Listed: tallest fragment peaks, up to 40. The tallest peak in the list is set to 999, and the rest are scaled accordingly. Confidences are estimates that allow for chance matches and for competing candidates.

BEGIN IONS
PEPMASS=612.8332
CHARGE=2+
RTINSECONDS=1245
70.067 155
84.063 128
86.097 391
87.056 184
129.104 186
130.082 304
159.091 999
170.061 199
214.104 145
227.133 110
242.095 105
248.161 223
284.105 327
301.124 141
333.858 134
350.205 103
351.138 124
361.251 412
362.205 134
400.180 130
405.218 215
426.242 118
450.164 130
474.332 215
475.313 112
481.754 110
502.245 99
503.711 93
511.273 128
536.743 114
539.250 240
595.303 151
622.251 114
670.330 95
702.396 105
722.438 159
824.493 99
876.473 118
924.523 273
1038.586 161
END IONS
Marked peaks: 248.161 is y2 +TK, 361.251 is y3 +L, 474.332 is y4 +L, 722.438 is y6 +TF, 924.523 is y8 +TT, 1038.586 is y9 +N, 301.124 is b2 +WN, 129.104 is y1-H2O, 130.082 is y1-NH3, 511.273 is y9-NH3^2, 284.105 is b2-NH3, 362.205 is internal TFL, 86.097 is Imm-L/I, 87.056 is Imm-N, 159.091 is Imm-W
Call: WNTTTFLLTK
P(correct): 0.99
Could also be: none close
Mods: none; Elemental formula: C58H89N13O16; Calculated monoisotopic mass: 1223.6550 Da; Intensity explained: 57%; Bond coverage: 6 of 9; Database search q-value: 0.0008; Neutral mass: 1223.652 Da; Residues whose order the peaks leave open: T5-F6, T9-K10

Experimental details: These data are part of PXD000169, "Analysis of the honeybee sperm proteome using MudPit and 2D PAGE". Source organism: Apis mellifera. The study catalogues the proteins of honeybee sperm. Sperm was separated from seminal fluid of pooled ejaculates from sexually mature males and analysed by 2D PAGE with LC-MS of spots and by gel-free MudPIT. Recorded for this sample: material: sperm; time: adult male, 2-3 weeks after emergence; method: MudPIT, strong cation exchange then C18, Agilent QTOF. Proteolysis: trypsin.